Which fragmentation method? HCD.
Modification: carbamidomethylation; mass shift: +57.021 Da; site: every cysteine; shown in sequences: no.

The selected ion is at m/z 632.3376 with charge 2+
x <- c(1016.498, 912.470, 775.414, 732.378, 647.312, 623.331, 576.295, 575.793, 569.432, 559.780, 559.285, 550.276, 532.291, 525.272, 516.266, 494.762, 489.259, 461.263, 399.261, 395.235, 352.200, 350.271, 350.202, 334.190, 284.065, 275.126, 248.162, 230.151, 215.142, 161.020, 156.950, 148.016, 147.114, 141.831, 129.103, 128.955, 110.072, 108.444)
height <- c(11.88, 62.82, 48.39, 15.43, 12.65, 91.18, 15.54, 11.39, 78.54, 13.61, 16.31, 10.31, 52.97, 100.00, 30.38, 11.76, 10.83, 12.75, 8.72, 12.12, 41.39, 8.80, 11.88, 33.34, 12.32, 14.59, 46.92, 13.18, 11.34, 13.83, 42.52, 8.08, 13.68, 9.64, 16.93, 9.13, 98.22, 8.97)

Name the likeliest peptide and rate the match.
  LTHHKDHFTK (0.99)

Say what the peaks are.
110.072 → imm H
129.103 → y1-H2O
147.114 → y1
215.142 → b2
230.151 → y2-H2O
248.162 → y2
275.126 → internal-HH
334.190 → b3-H2O
352.200 → b3
395.235 → y3
461.263 → a4
489.259 → b4
516.266 → y8-H2O^2
525.272 → y8^2
532.291 → y4
550.276 → b9-H2O^2
559.285 → b9^2
575.793 → y9^2
576.295 → y9^2 isotope
623.331 → p-H2O^2
647.312 → y5
732.378 → b6
775.414 → y6
912.470 → y7
1016.498 → b8

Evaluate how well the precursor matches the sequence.
Theory gives m/z 632.3333; the error is then +6.8 ppm.